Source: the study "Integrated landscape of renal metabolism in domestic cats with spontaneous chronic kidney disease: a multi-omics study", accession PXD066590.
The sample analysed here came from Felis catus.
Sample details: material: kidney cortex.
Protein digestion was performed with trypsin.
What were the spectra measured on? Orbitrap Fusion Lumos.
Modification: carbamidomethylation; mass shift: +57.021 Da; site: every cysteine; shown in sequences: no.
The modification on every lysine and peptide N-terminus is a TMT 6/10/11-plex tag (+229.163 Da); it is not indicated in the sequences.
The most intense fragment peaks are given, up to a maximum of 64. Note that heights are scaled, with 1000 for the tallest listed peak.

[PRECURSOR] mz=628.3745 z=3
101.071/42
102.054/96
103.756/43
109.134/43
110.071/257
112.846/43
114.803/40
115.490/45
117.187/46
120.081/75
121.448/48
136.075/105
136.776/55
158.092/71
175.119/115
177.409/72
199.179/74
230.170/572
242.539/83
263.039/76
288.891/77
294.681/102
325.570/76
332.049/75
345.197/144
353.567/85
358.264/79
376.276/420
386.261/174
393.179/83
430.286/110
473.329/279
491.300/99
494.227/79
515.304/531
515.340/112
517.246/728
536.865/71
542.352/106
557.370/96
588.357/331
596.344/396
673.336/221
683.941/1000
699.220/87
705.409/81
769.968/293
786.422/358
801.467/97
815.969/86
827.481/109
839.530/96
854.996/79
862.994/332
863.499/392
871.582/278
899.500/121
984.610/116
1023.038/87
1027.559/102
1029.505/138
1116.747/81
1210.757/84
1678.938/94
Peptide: DGN(+0.98)VGLIQLNRPK
Probability: 98%
Modified residues: deamidation on N3 | Precursor error: -1.3 ppm | Matched intensity: 43% | Protein match: Enoyl-CoA hydratase, mitochondrial (A0ABI7X9J1) | Location: 268-280 | Protein's organism: Felis catus | Measured neutral mass: 1882.102 Da
What each peak is:
101.071/42 <immonium Q>
102.054/96 <unknown>
103.756/43 <unknown>
109.134/43 <unknown>
110.071/257 <unknown>
112.846/43 <unknown>
114.803/40 <unknown>
115.490/45 <unknown>
117.187/46 <unknown>
120.081/75 <unknown>
121.448/48 <unknown>
136.075/105 <unknown>
136.776/55 <unknown>
158.092/71 <unknown>
175.119/115 <unknown>
177.409/72 <unknown>
199.179/74 <unknown>
230.170/572 <cleaved tag>
242.539/83 <unknown>
263.039/76 <unknown>
288.891/77 <unknown>
294.681/102 <unknown>
325.570/76 <unknown>
332.049/75 <unknown>
345.197/144 <b1>
353.567/85 <unknown>
358.264/79 <y1-H2O>
376.276/420 <y1>
386.261/174 <unknown>
393.179/83 <unknown>
430.286/110 <unknown>
473.329/279 <y2>
491.300/99 <unknown>
494.227/79 <unknown>
515.304/531 <unknown>
515.340/112 <unknown>
517.246/728 <b3>
536.865/71 <unknown>
542.352/106 <unknown>
557.370/96 <unknown>
588.357/331 <unknown>
596.344/396 <unknown>
673.336/221 <b5>
683.941/1000 <y10(2+)>
699.220/87 <unknown>
705.409/81 <unknown>
769.968/293 <y12(2+)>
786.422/358 <b6>
801.467/97 <unknown>
815.969/86 <unknown>
827.481/109 <unknown>
839.530/96 <y5-NH3>
854.996/79 <unknown>
862.994/332 <unknown>
863.499/392 <unknown>
871.582/278 <unknown>
899.500/121 <b7>
984.610/116 <y6>
1023.038/87 <unknown>
1027.559/102 <b8>
1029.505/138 <unknown>
1116.747/81 <unknown>
1210.757/84 <unknown>
1678.938/94 <unknown>